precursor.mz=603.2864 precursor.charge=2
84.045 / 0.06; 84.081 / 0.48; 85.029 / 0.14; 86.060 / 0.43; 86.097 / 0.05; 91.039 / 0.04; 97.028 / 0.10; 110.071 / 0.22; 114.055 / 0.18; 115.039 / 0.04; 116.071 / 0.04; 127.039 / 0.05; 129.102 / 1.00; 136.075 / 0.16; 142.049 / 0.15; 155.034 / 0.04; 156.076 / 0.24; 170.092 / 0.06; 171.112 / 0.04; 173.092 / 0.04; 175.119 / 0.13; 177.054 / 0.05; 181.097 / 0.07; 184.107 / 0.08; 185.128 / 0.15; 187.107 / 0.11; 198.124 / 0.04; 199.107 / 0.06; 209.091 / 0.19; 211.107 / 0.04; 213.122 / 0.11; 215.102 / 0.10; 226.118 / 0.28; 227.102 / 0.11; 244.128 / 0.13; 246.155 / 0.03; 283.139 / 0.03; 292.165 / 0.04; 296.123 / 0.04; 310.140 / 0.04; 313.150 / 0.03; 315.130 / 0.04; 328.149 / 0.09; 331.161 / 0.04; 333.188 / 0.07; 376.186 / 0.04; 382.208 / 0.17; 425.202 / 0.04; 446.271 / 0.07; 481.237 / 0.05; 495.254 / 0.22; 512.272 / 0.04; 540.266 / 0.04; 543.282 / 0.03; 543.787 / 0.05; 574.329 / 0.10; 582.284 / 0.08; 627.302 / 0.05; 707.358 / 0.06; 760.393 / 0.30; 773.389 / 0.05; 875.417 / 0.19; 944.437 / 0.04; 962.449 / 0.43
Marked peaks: 175.119 is y1, 246.155 is y2, 333.188 is y3, 446.271 is y4, 574.329 is y5, 760.393 is y7, 875.417 is y8, 962.449 is y9, 244.128 is b2, 331.161 is b3, 944.437 is y9-H2O, 226.118 is b2-H2O, 227.102 is b2-NH3, 313.150 is b3-H2O, 315.130 is GEQ internal, 84.045 is E-H2O immonium, 84.081 is K-NH3 immonium, 86.097 is L/I immonium
Plausible peptides:
#1 DKSDGEQLSAR, probability 0.99
Modifications: none | Chemical formula: C47H80N16O21 | Theoretical neutral mass: 1204.5684 Da | Precursor error: -8.4 ppm | Intensity explained: 33% | Backbone bonds with an ion: 8 of 10 | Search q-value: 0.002 | Precursor neutral mass: 1204.558 Da | Stretches of unproven order: D1-K2, G5-E6

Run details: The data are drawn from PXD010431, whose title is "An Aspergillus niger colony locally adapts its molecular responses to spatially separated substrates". Organism(s): Aspergillus niger. Recorded for this sample: extract: tryptic peptides. The proteins underwent trypsin digestion. Acquired on Q Exactive.